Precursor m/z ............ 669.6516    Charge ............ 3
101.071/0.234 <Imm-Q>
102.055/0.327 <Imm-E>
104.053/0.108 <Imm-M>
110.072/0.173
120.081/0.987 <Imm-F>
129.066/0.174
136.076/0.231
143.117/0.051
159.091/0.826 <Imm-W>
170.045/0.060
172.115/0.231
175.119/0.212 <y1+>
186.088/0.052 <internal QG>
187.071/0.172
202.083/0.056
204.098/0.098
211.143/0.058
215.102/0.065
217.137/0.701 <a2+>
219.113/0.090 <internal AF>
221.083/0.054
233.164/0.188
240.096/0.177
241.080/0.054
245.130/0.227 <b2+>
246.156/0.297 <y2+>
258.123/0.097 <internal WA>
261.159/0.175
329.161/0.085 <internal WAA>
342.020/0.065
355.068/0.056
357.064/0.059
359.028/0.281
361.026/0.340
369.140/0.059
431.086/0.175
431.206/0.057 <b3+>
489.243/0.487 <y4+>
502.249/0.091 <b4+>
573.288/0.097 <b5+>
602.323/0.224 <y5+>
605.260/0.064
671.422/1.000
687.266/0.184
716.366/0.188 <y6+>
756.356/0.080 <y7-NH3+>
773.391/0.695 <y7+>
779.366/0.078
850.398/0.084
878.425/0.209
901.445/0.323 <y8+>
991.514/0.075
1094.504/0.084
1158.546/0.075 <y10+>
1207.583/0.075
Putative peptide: MLWAAFEEQQGNINEAR
Match confidence: near certain, 99%
PTMs: none | Formula: C87H131N25O28S | Precursor mass error: +0.7 ppm | Bond coverage: 12 of 16 | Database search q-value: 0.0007 | Protein match: Pre-mRNA-processing factor 39 (PRPF39, Q86UA1) | Protein positions: 425-441 | Species: Homo sapiens | Order not fixed by the main ion series: M1-L2, F6-E7, E8-Q9, N14-E15

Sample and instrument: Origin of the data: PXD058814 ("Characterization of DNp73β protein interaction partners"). Organism: Homo sapiens. Recorded for this sample: strain: Saos-2; material: cells; genotype: adenoviral overexpression of DNp73beta; extract: co-immunoprecipitate. Enzymatic digestion was performed using trypsin. Spectra from Q Exactive HF, fragmentation method HCD.